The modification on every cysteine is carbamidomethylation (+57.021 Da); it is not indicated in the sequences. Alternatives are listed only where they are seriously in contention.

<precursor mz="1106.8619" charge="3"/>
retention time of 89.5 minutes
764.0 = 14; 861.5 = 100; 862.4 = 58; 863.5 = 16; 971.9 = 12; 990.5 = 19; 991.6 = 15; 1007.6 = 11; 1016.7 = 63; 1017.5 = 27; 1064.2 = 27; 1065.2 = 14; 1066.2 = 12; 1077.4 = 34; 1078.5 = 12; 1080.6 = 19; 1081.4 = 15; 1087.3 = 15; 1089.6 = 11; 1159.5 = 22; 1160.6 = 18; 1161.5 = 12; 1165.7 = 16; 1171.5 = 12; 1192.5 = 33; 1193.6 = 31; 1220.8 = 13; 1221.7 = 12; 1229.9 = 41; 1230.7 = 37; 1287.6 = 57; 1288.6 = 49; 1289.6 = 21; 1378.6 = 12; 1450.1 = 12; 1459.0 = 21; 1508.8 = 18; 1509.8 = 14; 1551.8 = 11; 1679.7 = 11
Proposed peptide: no confident match
Observed mass: 3317.564 Da

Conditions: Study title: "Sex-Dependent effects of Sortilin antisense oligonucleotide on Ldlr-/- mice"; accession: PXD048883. The sample was prepared from Mus musculus. Sample conditions: material: aortic arch; genotype: Ldlr knockout; medium: high-fat diet; time: 15 weeks of treatment; treatment: control antisense oligonucleotide (ASO-CT). Protein cleavage by trypsin. Instrument used: Orbitrap Fusion Lumos. Fragmentation used: CID. Fragments were measured at unit resolution, so match them within 0.5 m/z.